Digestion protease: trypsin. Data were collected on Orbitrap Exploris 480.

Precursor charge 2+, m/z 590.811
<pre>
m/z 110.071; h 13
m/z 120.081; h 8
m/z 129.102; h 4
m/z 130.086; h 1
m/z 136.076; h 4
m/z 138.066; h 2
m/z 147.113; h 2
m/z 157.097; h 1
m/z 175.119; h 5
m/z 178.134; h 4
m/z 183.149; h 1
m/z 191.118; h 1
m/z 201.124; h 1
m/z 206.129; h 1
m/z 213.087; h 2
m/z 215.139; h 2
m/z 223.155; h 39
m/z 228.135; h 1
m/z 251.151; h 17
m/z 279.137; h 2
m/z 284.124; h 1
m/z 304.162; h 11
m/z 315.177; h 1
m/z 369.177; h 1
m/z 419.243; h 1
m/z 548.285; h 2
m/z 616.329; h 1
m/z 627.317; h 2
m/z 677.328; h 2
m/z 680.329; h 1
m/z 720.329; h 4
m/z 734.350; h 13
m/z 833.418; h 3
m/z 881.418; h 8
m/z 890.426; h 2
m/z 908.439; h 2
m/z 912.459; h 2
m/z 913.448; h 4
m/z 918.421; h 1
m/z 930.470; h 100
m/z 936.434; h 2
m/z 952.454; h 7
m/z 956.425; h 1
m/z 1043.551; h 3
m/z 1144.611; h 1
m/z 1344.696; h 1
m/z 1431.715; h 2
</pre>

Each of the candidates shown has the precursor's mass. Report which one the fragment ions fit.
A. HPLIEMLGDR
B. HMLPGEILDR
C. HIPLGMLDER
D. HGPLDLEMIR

C; HIPLGMLDER. Matches among the b and y ions: 4 for A, 2 for B, 7 for C and 4 for D.

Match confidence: firm
Fragment annotation:
- immonium H, 110.071
- y1, 175.119
- a2, 223.155
- b2, 251.151
- y2, 304.162
- PLGMLD internal, 627.317
- y6, 720.329
- y7, 833.418
- y8-H2O, 912.459
- y8-NH3, 913.448
- y8, 930.470
- y9, 1043.551
Probable second peptide in the scan: ETAFGEEIMR, 2+, precursor 591.78. Ions: y3 419.243, y4 548.285, y5 677.328, y6 734.350, y7 881.418, y8 952.454